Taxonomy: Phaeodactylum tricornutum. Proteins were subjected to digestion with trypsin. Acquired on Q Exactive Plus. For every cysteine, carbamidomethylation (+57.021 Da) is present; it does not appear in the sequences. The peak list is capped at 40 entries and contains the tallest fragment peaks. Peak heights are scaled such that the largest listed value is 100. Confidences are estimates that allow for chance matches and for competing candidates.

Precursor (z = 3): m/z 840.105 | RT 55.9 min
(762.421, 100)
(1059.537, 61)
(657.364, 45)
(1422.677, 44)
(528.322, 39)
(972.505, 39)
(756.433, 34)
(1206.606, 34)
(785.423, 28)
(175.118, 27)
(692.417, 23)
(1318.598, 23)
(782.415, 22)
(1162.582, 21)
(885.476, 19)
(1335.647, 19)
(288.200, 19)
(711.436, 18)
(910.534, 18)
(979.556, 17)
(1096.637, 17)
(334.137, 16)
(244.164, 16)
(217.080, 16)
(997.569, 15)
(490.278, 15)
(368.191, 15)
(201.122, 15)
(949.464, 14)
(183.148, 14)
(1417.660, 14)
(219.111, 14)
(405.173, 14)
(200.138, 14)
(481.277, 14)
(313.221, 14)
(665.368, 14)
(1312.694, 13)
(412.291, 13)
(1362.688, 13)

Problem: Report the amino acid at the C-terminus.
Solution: The residue is lysine (K).

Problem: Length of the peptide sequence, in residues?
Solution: 24 residues long.

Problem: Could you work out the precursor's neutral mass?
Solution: Taking the proton mass 1.00728 off the m/z and then multiplying by 3 gives 2517.293 Da.

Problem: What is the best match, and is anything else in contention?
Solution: KAIVEGLQASVSEFSSEVEGARPK
Confidence: 90%

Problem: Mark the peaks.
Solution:
m/z 200.138: b(2)
m/z 217.080: SE internal
m/z 244.164: y(2)
m/z 313.221: b(3)
m/z 412.291: b(4)
m/z 490.278: b(10)-18^2
m/z 528.322: y(5)
m/z 657.364: y(6)
m/z 711.436: b(7)
m/z 756.433: y(7)
m/z 885.476: y(8)
m/z 910.534: b(9)
m/z 972.505: y(9)
m/z 979.556: b(10)-18
m/z 997.569: b(10)
m/z 1059.537: y(10)
m/z 1096.637: b(11)
m/z 1206.606: y(11)
m/z 1312.694: b(13)
m/z 1335.647: y(12)
m/z 1422.677: y(13)